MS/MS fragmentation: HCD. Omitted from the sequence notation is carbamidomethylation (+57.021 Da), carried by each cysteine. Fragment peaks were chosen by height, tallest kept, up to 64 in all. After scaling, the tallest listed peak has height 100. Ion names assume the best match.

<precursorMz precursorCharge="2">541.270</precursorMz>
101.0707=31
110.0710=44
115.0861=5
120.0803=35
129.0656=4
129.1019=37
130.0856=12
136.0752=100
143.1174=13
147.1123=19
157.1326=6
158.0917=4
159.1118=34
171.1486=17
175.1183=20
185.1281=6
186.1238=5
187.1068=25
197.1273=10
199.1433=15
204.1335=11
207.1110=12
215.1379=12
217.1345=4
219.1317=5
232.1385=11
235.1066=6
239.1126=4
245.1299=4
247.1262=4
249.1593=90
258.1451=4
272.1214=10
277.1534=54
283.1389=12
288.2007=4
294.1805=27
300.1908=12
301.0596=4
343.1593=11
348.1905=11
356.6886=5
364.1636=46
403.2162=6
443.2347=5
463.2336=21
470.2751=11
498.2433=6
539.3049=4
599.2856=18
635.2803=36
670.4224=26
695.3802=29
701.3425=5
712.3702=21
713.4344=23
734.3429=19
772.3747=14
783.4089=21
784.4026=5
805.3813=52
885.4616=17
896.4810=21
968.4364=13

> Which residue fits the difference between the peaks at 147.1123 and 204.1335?
The peaks are 57.0212 apart, matching glycine (G) with residue mass 57.0215.

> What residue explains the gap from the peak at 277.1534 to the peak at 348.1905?
The interval measures 71.0371 and matches alanine (A), residue mass 71.0371.

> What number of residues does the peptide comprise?
It contains 10 residues.

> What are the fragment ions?
147.11 (y(1) +K) | 204.13 (y(2) +G) | 364.16 (y(3) +C) | 463.23 (y(4) +V) | 635.28 (y(6) +GD) | 734.34 (y(7) +V) | 805.38 (y(8) +A) | 277.15 (b(2) +IY) | 348.19 (b(3) +A) | 129.10 (y(1)-H2O) | 130.09 (y(1)-NH3) | 186.12 (y(2)-H2O) | 187.11 (y(2)-NH3) | 249.16 (a(2)) | 207.11 (YA-CO internal) | 235.11 (YA internal) | 272.12 (VGD internal) | 343.16 (AVGD internal) | 136.08 (Y immonium)

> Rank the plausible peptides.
{"IYAVGDVCGK": "99%"}

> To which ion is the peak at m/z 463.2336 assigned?
At m/z 463.2336 the ion is y(4), which denotes the last 4 residues (VCGK), charge 1+.